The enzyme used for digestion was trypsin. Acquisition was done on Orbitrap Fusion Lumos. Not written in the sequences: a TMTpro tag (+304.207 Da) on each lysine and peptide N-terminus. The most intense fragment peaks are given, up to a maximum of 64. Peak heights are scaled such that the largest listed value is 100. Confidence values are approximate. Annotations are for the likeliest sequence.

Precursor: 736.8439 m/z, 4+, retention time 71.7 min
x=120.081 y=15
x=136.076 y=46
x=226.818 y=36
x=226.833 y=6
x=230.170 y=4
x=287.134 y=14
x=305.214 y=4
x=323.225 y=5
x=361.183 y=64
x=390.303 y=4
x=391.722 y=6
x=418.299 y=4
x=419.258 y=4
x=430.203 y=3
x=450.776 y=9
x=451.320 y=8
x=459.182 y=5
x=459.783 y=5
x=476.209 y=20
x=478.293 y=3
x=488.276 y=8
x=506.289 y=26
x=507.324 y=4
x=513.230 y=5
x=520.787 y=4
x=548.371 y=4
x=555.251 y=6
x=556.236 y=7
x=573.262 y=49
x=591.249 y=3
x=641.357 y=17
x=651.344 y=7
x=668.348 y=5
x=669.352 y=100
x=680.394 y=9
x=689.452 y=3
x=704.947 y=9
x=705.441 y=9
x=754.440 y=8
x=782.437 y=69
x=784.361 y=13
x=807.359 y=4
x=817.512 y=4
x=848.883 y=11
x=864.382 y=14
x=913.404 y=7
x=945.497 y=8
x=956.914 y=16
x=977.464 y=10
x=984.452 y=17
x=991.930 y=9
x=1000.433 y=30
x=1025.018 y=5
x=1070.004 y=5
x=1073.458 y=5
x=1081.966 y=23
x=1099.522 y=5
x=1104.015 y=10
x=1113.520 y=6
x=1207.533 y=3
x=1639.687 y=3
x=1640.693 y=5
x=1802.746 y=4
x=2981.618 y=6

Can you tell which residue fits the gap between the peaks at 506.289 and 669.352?
It works out to 163.063, which fits tyrosine (Y) (residue mass 163.063).

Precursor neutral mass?
The calculation (m/z − 1.00728) × 4 returns 2943.346 Da.

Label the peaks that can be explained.
120.081 imm(F) | 136.076 imm(Y) | 287.134 y5^2 | 305.214 cleaved tag | 361.183 y3 | 419.258 b2 | 459.182 y4-NH3 | 476.209 y4 | 478.293 a3 | 488.276 b3-H2O | 506.289 b3 | 555.251 y5-H2O | 556.236 y5-NH3 | 573.262 y5 | 641.357 a4 | 651.344 b4-H2O | 669.352 b4 | 754.440 a5 | 782.437 b5 | 784.361 y14^2 | 807.359 y7 | 848.883 y15^2 | 864.382 y8 | 913.404 y16^2 | 945.497 b6 | 956.914 y17^2 | 977.464 y9 | 984.452 b15^2 | 991.930 y18-NH3^2 | 1000.433 y18^2 | 1073.458 y19-NH3^2 | 1081.966 y19^2 | 1104.015 b18-H2O^2 | 1207.533 y11

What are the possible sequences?
GGSYIYSSEEGFRDDIGSFPN[+0.9840]GER
Match probability: 99%

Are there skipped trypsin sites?
Yes, 1; the enzyme did not cut after R13.

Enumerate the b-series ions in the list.
b2, b3, b4, b5, b6 and b15.